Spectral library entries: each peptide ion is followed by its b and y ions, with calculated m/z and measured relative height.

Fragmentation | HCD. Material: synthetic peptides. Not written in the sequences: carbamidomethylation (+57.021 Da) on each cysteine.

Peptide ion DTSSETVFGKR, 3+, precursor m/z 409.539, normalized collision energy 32
m/z 175.119: 51 <y1>
m/z 217.082: 26 <b2>
m/z 254.156: 8 <y4++>
m/z 303.214: 4 <y2>
m/z 304.114: 4 <b3>
m/z 354.214: 9 <y6++>
m/z 360.235: 42 <y3>
m/z 418.735: 3 <y7++>
m/z 462.251: 12 <y8++>
m/z 505.767: 9 <y9++>
m/z 507.304: 100 <y4>
m/z 606.372: 41 <y5>
m/z 707.420: 51 <y6>
m/z 836.462: 20 <y7>
m/z 923.495: 4 <y8>

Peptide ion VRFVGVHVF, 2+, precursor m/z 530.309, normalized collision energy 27
m/z 166.086: 8 <y1>
m/z 265.155: 7 <y2>
m/z 398.235: 100 <b7++>
m/z 402.214: 4 <y3>
m/z 447.769: 37 <b8++>
m/z 502.314: 1 <b4>
m/z 559.335: 1 <b5>
m/z 658.404: 30 <b6>
m/z 795.462: 21 <b7>
m/z 804.440: 2 <y7>
m/z 894.531: 1 <b8>

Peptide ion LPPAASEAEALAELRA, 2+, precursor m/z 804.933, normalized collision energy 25
m/z 211.144: 22 <b2>
m/z 246.156: 1 <y2>
m/z 308.197: 2 <b3>
m/z 359.240: 4 <y3>
m/z 379.234: 4 <b4>
m/z 450.271: 8 <b5>
m/z 488.283: 3 <y4>
m/z 537.303: 2 <b6>
m/z 559.320: 4 <y5>
m/z 615.820: 1 <y12++>
m/z 666.346: 3 <b7>
m/z 672.404: 2 <y6>
m/z 699.865: 19 <y14++>
m/z 737.383: 2 <b8>
m/z 743.441: 3 <y7>
m/z 748.391: 100 <y15++>
m/z 760.409: 3 <b15++>
m/z 866.425: 2 <b9>
m/z 872.484: 3 <y8>
m/z 937.463: 2 <b10>
m/z 943.521: 5 <y9>
m/z 1050.547: 1 <b11>
m/z 1072.563: 2 <y10>
m/z 1121.584: 1 <b12>
m/z 1159.595: 7 <y11>
m/z 1230.632: 4 <y12>
m/z 1250.626: 1 <b13>
m/z 1301.670: 2 <y13>
m/z 1363.710: 1 <b14>
m/z 1398.722: 27 <y14>
m/z 1495.775: 1 <y15>

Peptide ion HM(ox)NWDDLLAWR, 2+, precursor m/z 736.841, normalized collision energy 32
m/z 175.119: 25 <y1>
m/z 285.102: 50 <b2>
m/z 361.198: 14 <y2>
m/z 399.145: 5 <b3>
m/z 432.235: 21 <y3>
m/z 521.227: 3 <b8++>
m/z 545.319: 12 <y4>
m/z 585.224: 3 <b4>
m/z 658.404: 46 <y5>
m/z 668.311: 4 <y10++>
m/z 700.251: 5 <b5>
m/z 773.430: 30 <y6>
m/z 815.278: 7 <b6>
m/z 888.457: 28 <y7>
m/z 928.362: 4 <b7>
m/z 1041.446: 3 <b8>
m/z 1074.537: 35 <y8>
m/z 1112.483: 5 <b9>
m/z 1188.580: 100 <y9>
m/z 1298.562: 1 <b10>
m/z 1335.615: 18 <y10>

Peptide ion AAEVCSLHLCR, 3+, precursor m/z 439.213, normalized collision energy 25
m/z 143.081: 37 <b2>
m/z 175.119: 2 <y1>
m/z 272.124: 9 <b3>
m/z 293.150: 4 <y4++>
m/z 335.150: 8 <y2>
m/z 349.692: 2 <y5++>
m/z 393.208: 13 <y6++>
m/z 448.234: 12 <y3>
m/z 473.223: 66 <y7++>
m/z 522.758: 77 <y8++>
m/z 585.293: 21 <y4>
m/z 587.279: 100 <y9++>
m/z 622.797: 47 <y10++>
m/z 698.377: 5 <y5>
m/z 785.409: 18 <y6>
m/z 945.439: 16 <y7>

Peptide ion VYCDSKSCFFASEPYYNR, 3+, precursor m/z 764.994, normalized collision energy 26
m/z 175.119: 2 <y1>
m/z 263.139: 15 <b2>
m/z 289.162: 2 <y2>
m/z 356.674: 35 <y5++>
m/z 423.170: 6 <b3>
m/z 452.225: 7 <y3>
m/z 538.197: 2 <b4>
m/z 574.231: 2 <b9++>
m/z 615.289: 4 <y4>
m/z 625.229: 2 <b5>
m/z 647.765: 2 <b10++>
m/z 683.284: 6 <b11++>
m/z 712.341: 100 <y5>
m/z 727.314: 2 <y11++>
m/z 753.324: 2 <b6>
m/z 841.384: 14 <y6>
m/z 878.393: 6 <y14++>
m/z 928.416: 34 <y7>
m/z 935.907: 6 <y15++>
m/z 999.453: 24 <y8>
m/z 1015.922: 35 <y16++>
m/z 1097.454: 6 <y17++>
m/z 1146.521: 7 <y9>
m/z 1147.455: 12 <b9>
m/z 1581.635: 2 <b13>

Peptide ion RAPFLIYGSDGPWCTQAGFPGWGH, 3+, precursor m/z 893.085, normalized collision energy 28
m/z 156.077: 13 <y1>
m/z 213.098: 19 <y2>
m/z 228.146: 6 <b2>
m/z 399.178: 7 <y3>
m/z 456.199: 7 <y4>
m/z 459.763: 1 <b8++>
m/z 472.267: 5 <b4>
m/z 553.252: 100 <y5>
m/z 560.793: 1 <b10++>
m/z 585.351: 17 <b5>
m/z 589.304: 2 <b11++>
m/z 637.830: 3 <b12++>
m/z 698.435: 38 <b6>
m/z 700.320: 8 <y6>
m/z 730.870: 5 <b13++>
m/z 750.828: 3 <y13++>
m/z 757.342: 20 <y7>
m/z 810.885: 3 <b14++>
m/z 828.379: 19 <y8>
m/z 861.498: 17 <b7>
m/z 918.520: 6 <b8>
m/z 956.437: 3 <y9>
m/z 960.957: 2 <b17++>
m/z 1005.552: 5 <b9>
m/z 1057.485: 9 <y10>
m/z 1120.579: 16 <b10>
m/z 1177.600: 22 <b11>
m/z 1217.516: 5 <y11>
m/z 1460.732: 9 <b13>
m/z 1620.763: 2 <b14>

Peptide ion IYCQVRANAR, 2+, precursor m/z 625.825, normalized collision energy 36
m/z 175.119: 100 <y1>
m/z 277.155: 20 <b2>
m/z 360.199: 6 <y3>
m/z 407.736: 8 <y7++>
m/z 431.236: 26 <y4>
m/z 437.185: 8 <b3>
m/z 487.751: 18 <y8++>
m/z 569.283: 19 <y9++>
m/z 820.413: 6 <b6>
m/z 1076.531: 16 <b9>

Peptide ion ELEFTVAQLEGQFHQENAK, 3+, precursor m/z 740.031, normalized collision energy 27
m/z 147.113: 5 <y1>
m/z 243.134: 28 <b2>
m/z 332.193: 5 <y3>
m/z 372.177: 17 <b3>
m/z 461.235: 4 <y4>
m/z 501.244: 8 <y8++>
m/z 529.754: 11 <y9++>
m/z 589.294: 6 <y5>
m/z 594.276: 11 <y10++>
m/z 620.293: 3 <b5>
m/z 650.818: 18 <y11++>
m/z 714.847: 21 <y12++>
m/z 726.353: 7 <y6>
m/z 750.365: 100 <y13++>
m/z 799.900: 69 <y14++>
m/z 850.424: 77 <y15++>
m/z 873.421: 7 <y7>
m/z 923.958: 59 <y16++>
m/z 988.479: 52 <y17++>
m/z 1058.501: 19 <y9>
m/z 1187.544: 12 <y10>
m/z 1300.628: 8 <y11>
m/z 1499.724: 3 <y13>

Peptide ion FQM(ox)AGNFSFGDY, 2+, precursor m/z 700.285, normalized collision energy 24
m/z 182.081: 100 <y1>
m/z 276.134: 14 <b2>
m/z 297.108: 24 <y2>
m/z 354.130: 18 <y3>
m/z 423.170: 5 <b3>
m/z 494.207: 5 <b4>
m/z 501.198: 18 <y4>
m/z 588.230: 13 <y5>
m/z 665.271: 13 <b6>
m/z 735.298: 7 <y6>
m/z 812.340: 14 <b7>
m/z 899.372: 6 <b8>
m/z 1218.488: 6 <b11>

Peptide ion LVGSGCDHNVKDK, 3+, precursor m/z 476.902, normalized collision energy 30
m/z 147.113: 9 <y1>
m/z 213.160: 12 <b2>
m/z 262.140: 8 <y2>
m/z 390.235: 5 <y3>
m/z 536.746: 7 <y9++>
m/z 580.262: 7 <y10++>
m/z 608.772: 100 <y11++>
m/z 658.307: 19 <y12++>
m/z 740.405: 8 <y6>

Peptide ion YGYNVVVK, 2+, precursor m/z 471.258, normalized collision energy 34
m/z 147.113: 51 <y1>
m/z 221.092: 30 <b2>
m/z 246.181: 26 <y2>
m/z 345.250: 29 <y3>
m/z 444.318: 12 <y4>
m/z 558.361: 32 <y5>
m/z 597.267: 9 <b5>
m/z 721.424: 38 <y6>
m/z 778.446: 100 <y7>

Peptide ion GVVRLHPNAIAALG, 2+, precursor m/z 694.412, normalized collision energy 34
m/z 157.097: 1 <b2>
m/z 189.123: 5 <y2>
m/z 256.166: 3 <b3>
m/z 260.160: 1 <y3>
m/z 380.235: 1 <b7++>
m/z 412.267: 3 <b4>
m/z 437.256: 51 <b8++>
m/z 472.775: 100 <b9++>
m/z 515.319: 26 <y6>
m/z 525.351: 3 <b5>
m/z 529.317: 32 <b10++>
m/z 564.835: 50 <b11++>
m/z 600.354: 17 <b12++>
m/z 656.896: 1 <b13++>
m/z 662.410: 36 <b6>
m/z 726.414: 1 <y8>
m/z 759.462: 1 <b7>
m/z 873.505: 1 <b8>
m/z 944.542: 4 <b9>
m/z 1057.626: 2 <b10>
m/z 1128.664: 1 <b11>
m/z 1199.701: 3 <b12>